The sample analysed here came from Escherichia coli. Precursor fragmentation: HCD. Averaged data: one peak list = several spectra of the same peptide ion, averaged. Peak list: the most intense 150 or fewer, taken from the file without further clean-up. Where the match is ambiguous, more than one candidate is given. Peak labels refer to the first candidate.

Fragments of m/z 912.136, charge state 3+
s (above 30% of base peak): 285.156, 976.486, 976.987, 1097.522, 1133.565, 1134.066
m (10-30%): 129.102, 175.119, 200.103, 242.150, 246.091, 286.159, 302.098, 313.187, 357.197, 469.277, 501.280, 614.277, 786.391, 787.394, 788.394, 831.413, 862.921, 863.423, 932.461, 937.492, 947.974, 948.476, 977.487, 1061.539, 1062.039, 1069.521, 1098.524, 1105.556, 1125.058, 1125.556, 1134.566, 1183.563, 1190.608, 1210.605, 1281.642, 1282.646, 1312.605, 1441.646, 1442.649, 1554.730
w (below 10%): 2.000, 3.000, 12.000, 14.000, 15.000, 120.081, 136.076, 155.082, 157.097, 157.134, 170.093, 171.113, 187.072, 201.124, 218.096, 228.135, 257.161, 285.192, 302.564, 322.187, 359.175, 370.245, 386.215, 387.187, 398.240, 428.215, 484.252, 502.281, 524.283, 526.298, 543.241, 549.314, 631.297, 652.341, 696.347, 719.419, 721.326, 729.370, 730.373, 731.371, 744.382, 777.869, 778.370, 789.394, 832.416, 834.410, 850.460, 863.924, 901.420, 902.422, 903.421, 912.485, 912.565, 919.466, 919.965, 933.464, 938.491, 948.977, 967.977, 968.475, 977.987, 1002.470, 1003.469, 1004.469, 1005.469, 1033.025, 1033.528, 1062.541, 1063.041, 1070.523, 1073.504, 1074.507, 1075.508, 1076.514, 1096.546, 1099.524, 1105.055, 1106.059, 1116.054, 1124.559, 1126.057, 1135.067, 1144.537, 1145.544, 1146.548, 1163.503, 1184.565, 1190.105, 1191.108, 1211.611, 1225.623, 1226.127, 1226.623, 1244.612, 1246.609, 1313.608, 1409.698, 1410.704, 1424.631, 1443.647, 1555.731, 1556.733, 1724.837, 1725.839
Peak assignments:
b3 285.156
y23 2+ 13C 1134.066
y23 2+ 1133.565
y19 2+ 13C 976.987
y19 2+ 976.486
y23 2+ 13C2 1134.566
y13 1441.646
y9 932.461
b5 469.277
y19 2+ 13C2 977.487
y16 2+ 862.921
y13 13C 1442.649
a1 129.102
y23-H2O 2+ 13C 1125.058
y16 2+ 13C 863.423
y21 2+ 13C 1062.039
int. GAAI 313.187
y8 831.413
y21 2+ 1061.539
y14 1554.730
y6-NH3 614.277
int. GAA 200.103
y24 2+ 13C 1190.608
y11 1183.563
y10 1069.521
y18 2+ 947.974
y12 1312.605
y18 2+ 13C 948.476
int. AIG 242.150
y22 2+ 13C 1105.556
b3 13C 286.159
y23-H2O 2+ 13C2 1125.556
int. MN 246.091
y1 175.119
b6 526.298
b1 157.097
y23 2+ 13C3 1135.067
y23-H2O 2+ 1124.559
y22 2+ 1105.055
y14 13C 1555.731
y16 1724.837
y21 2+ 13C2 1062.541
a3 257.161
int. LMN 359.175
y6 631.297
y24 2+ 1190.105
y16 13C 1725.839
y12 13C 1313.608
y9 13C 933.464
y19-NH3 2+ 967.977
y11 13C 1184.565
int. IG 171.113
y24 2+ 13C2 1191.108
y20 2+ 13C 1033.528
y16 2+ 13C2 863.924
int. MN-CO 218.096
y7 744.382
y4 386.215
y10 13C 1070.523
y22 2+ 13C2 1106.059
y19 2+ 13C3 977.987
y13 13C2 1443.647
y19-NH3 2+ 13C 968.475
y25 2+ 13C 1226.127
y18 2+ 13C2 948.977
y20 2+ 1033.025
y23-H2O 2+ 13C3 1126.057
y14 2+ 777.869
y17 2+ 919.466
y8 13C 832.416
y17 2+ 13C 919.965
y15 2+ 834.410
y14 2+ 13C 778.370
b8-H2O 652.341
y25 2+ 1225.623
y25 2+ 13C2 1226.623
y13-NH3 1424.631
y14 13C2 1556.733
y13 2+ 721.326
int. GP 155.082
y21 2+ 13C3 1063.041
int. SL 201.124
y22-NH3 2+ 1096.546
int. GIG 228.135
Best match: (carb)-IGAAIGSGIGGLGLIEENHTSLMNGGPR
Chance of being right: 99%
Alternatives: nothing close
Mods: carbamylation on the N-terminus | Molecular formula: C115H192N36O39S | Source protein: 3-oxoacyl-[acyl-carrier-protein] synthase 2 (fabF, P0AAI5) | Order taken from the database: G2-A3, M23-N24, G25-P27